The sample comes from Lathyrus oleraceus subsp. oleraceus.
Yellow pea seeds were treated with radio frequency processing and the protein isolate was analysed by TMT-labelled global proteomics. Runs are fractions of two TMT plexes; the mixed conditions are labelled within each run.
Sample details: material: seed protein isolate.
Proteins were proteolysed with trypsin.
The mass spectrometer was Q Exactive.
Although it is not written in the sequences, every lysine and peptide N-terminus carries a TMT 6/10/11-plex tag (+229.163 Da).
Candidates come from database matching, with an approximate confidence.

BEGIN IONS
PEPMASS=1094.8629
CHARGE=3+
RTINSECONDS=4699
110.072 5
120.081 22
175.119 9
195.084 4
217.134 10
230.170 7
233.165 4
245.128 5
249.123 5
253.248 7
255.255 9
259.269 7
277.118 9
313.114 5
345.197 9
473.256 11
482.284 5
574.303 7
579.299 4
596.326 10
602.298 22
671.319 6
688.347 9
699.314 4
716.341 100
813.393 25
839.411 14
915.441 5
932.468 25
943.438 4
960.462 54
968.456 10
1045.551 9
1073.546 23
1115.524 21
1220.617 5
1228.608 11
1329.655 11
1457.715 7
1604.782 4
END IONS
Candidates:
1. DQENPFIFESNQFQTLFENENGHIR (high)
Mods: only the fixed ones | Chemical formula: C143[13C]4H213N38[15N]O47 | Precursor error: +2.7 ppm | Share of listed intensity explained: 91% | Bonds covered: 18 of 24 | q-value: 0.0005 | Protein: Cupin type-1 domain-containing protein (KIW84_056028, A0A9D4X1R0) | Protein's organism: Pisum sativum | Observed mass: 3281.567 Da | Termini: one end was not made by the enzyme
Assigned peaks: {"y1 +R": 175.119, "y4 +GHI": 482.284, "y5 +N": 596.326, "y7 +NE": 839.411, "y8 +E": 968.456, "y9 +F": 1115.524, "y10 +L": 1228.608, "y11 +T": 1329.655, "y12 +Q": 1457.715, "y13 +F": 1604.782, "b1 +D": 345.197, "b2 +Q": 473.256, "b3 +E": 602.298, "b4 +N": 716.341, "b5 +P": 813.393, "b6 +F": 960.462, "b7 +I": 1073.546, "b8 +F": 1220.617, "y5-NH3": 579.299, "b4-NH3": 699.314, "b6-NH3": 943.438, "a3": 574.303, "a4": 688.347, "a6": 932.468, "a7": 1045.551, "int PF-CO": 217.134, "int PF": 245.128, "int FE-CO": 249.123, "int FE": 277.118, "H immonium": 110.072, "F immonium": 120.081, "cleaved tag": 230.170}